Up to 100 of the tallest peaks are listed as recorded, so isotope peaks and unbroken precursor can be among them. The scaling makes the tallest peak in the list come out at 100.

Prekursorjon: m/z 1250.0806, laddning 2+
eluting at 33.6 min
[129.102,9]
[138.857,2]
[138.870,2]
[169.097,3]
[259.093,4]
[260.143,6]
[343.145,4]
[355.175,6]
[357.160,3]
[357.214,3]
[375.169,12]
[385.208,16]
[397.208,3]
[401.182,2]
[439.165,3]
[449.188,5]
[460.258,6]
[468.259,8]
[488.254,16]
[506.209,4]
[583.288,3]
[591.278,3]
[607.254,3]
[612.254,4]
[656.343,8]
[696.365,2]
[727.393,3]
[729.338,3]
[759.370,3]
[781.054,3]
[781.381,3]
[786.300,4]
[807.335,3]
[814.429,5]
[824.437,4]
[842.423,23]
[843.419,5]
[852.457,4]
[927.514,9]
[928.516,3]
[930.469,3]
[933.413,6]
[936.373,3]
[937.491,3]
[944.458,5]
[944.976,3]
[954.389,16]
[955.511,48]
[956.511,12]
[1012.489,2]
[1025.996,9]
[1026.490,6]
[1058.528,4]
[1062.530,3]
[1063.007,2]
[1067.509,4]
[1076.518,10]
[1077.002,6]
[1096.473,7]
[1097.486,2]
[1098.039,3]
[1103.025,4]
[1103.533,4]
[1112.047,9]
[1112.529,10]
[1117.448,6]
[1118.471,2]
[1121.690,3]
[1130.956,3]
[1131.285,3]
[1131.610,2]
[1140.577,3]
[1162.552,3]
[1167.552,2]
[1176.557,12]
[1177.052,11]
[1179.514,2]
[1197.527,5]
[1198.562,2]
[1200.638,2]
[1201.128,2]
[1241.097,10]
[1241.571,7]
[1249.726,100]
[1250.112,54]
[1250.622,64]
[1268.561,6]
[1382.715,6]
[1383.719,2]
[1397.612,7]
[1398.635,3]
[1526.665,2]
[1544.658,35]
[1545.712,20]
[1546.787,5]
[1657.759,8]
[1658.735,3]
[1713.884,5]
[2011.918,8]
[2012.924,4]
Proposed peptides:
- MKDLPAWLPSKDYPAC[+71.0371]YTAEE | fair, 75%
- other | speculative, 25%
Peak identities: 955.511 = b_8, 1544.658 = y_13, 842.423 = b_7, 488.254 = b_4, 954.389 = y_8, 956.511 = b_8 iso1, 375.169 = b_3, 1176.557 = b_20++, 1177.052 = b_20++ iso1, 1241.097 = p-H2O++, 1076.518 = b_18++, 927.514 = a_8, 1112.047 = b_19++, 1025.996 = b_17++, 468.259 = internal LPAW, 1657.759 = y_14, 656.343 = b_6, 2011.918 = y_17, 1241.571 = p-NH3++, 260.143 = b_2, 355.175 = internal PAW, 460.258 = a_4, 1026.490 = b_17++ iso1, 1382.715 = b_12, 1117.448 = y_9, 843.419 = b_7 iso1, 944.458 = b_16++, 814.429 = a_7, 1713.884 = b_15, 449.188 = y_4, 259.093 = y_2-H2O, 786.300 = y_6, 1103.025 = b_19-H2O++, 1067.509 = b_18-H2O++, 2012.924 = y_17 iso1, 343.145 = internal PAC[+71.0371], 612.254 = y_5, 506.209 = internal YPAC[+71.0371], 1103.533 = b_19-H2O++ iso1, 357.214 = internal KDL, 591.278 = internal PSKDY, 397.208 = internal DLPA, 937.491 = b_8-H2O, 928.516 = a_8 iso1, 439.165 = internal C[+71.0371]YT, 169.097 = internal PA, 936.373 = y_8-H2O, 607.254 = internal PAC[+71.0371]YT, 357.160 = b_3-H2O, 1167.552 = b_20-H2O++, 1063.007 = y_18++, 1526.665 = y_13-H2O, 1383.719 = b_12 iso1

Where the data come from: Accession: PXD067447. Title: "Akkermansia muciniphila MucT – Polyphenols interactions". organism=Akkermansia muciniphila ATCC BAA-835. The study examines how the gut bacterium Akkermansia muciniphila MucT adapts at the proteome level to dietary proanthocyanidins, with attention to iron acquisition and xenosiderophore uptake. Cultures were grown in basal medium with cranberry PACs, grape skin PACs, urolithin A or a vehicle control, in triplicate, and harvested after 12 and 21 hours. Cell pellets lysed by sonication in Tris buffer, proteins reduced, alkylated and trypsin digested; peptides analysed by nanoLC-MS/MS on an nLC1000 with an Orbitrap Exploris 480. Sample conditions: strain: MucT (ATCC BAA-835); material: cells; medium: basal medium; treatment: vehicle control; time: 12 h. Proteins were cut into peptides with trypsin. MS/MS on Orbitrap Exploris 480, fragmentation by HCD.